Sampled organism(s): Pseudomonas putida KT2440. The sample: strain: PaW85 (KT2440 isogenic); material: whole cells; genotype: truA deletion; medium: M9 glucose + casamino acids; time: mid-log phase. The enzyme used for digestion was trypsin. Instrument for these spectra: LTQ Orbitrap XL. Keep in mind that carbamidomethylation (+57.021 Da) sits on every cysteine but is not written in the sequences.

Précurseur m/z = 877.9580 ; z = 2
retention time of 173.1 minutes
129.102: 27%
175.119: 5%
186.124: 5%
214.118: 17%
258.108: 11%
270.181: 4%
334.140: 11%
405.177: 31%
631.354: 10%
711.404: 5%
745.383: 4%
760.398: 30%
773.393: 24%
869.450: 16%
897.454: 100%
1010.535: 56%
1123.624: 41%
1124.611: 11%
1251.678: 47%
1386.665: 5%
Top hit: FGEAVQLIHELNQTR (90%)
Calculated monoisotopic mass: 1753.9111 Da
Bond coverage: 9 of 14
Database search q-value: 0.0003
Order taken from the database: F1-E3, L11-T14
Identified fragments:
y1: 175.119
y5: 631.354
y6: 760.398
y7: 897.454
y8: 1010.535
y9: 1123.624
y10: 1251.678
y12++: 711.404
b3: 334.140
b4: 405.177
b7: 745.383
prec-NH3++: 869.450
internal GEA: 258.108